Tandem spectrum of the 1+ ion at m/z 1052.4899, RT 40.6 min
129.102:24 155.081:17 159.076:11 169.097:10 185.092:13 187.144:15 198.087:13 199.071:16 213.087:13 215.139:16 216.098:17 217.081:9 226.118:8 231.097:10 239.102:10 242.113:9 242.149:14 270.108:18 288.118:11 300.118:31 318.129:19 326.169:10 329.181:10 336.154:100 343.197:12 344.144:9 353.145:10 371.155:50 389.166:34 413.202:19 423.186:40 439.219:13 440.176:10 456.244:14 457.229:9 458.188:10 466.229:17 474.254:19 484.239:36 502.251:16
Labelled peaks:
159.08 b(2)
239.10 y(2)
242.11 int. SPG
288.12 b(3)
300.12 int. SET-H2O
318.13 int. SET
329.18 int. LQS
336.15 y(3)
343.20 int. TLQ
389.17 b(4)
423.19 y(4)
474.25 a(5)
484.24 b(5)-H2O
502.25 b(5)
Candidate peptides:
#1 ASETLQSPGY (prob. 0.99)
Elemental formula: C45H69N11O18 | Monoisotopic mass: 1051.4822 Da | Mass error: +0.4 ppm | Matched intensity: 48% | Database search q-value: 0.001 | Source protein: Membrane-associated tyrosine- and threonine-specific cdc2-inhibitory kinase (PKMYT1, Q99640) | Position in protein: 88-97 | Measured neutral mass: 1051.483 Da | Stretches of unproven order: A1-S2, G9-Y10

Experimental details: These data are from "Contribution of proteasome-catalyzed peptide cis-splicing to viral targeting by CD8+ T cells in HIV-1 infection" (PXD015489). The sample comes from Homo sapiens. Measurement was carried out with no protease digestion. Spectra from Orbitrap Fusion Lumos.